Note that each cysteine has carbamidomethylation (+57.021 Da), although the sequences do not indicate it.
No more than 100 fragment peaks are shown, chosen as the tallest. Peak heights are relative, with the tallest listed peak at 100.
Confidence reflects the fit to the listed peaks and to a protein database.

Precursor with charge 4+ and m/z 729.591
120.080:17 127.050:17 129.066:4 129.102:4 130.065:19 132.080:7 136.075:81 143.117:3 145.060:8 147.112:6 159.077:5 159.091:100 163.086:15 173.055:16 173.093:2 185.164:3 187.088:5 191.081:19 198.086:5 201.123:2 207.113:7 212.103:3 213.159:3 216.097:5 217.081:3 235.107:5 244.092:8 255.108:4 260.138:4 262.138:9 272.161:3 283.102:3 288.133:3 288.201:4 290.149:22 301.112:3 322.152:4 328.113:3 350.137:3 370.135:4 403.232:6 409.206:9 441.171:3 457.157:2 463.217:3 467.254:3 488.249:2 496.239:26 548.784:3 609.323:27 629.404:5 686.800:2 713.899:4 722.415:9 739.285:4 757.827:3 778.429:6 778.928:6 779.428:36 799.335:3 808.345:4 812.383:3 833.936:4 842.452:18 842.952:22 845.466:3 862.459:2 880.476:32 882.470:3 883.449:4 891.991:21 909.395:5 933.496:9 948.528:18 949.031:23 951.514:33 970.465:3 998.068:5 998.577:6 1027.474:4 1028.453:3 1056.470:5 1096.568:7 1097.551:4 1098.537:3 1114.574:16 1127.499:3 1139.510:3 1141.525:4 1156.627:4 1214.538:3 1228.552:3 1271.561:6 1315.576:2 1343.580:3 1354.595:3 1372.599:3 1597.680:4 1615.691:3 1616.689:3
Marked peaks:
147.112 → y1+ +K
262.138 → y2+ +D
409.206 → y3+ +F
496.239 → y4+ +S
609.323 → y5+ +L
779.428 → y7+ +GI
880.476 → y8+ +T
951.514 → y9+ +A
1114.574 → y10+ +Y
173.055 → b2+ +GD
244.092 → b3+ +A
301.112 → b4+ +G
1141.525 → b12+
757.827 → b15++ +EED
1615.691 → b16+ +T
808.345 → b16++
129.102 → y1-H2O+
862.459 → y8-H2O+
933.496 → y9-H2O+
467.254 → y9-H2O++
1096.568 → y10-H2O+
1097.551 → y10-NH3+
548.784 → y10-H2O++
283.102 → b4-H2O+
370.135 → b5-H2O+
441.171 → b6-H2O+
1597.680 → b16-H2O+
799.335 → b16-H2O++
145.060 → a2+
216.097 → a3+
129.066 → internal AG
159.077 → internal SA
173.093 → internal AT
201.123 → internal LS
207.113 → internal YA-CO
217.081 → internal DT
235.107 → internal YA
260.138 → internal TW-CO
272.161 → internal TGI
288.133 → internal TW
290.149 → internal AFA
463.217 → internal LSFD
120.080 → immonium F
136.075 → immonium Y
159.091 → immonium W
1616.689 → b16+ isotope
ID: GDAGSAFAVHDLEEDTWYATGILSFDK
Confidence: near certain, 99%
Modifications: none
Monoisotopic mass: 2914.3297 Da
Share of listed intensity explained: 62%
Bonds covered: 15 of 26
Protein: Haptoglobin (HP, P00738)
Measured neutral mass: 2914.335 Da
Stretches of unproven order: G1-D2, S5-L12, E13-D15, G21-I22

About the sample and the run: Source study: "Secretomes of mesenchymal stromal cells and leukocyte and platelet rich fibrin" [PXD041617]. The biological source of the sample is Homo sapiens. Sample details: material: L-PRF conditioned medium; extract: conditioned medium, 3 kDa ultrafiltration. Proteolytic enzyme: trypsin. Note that the data were acquired on LTQ Orbitrap Elite with HCD fragmentation.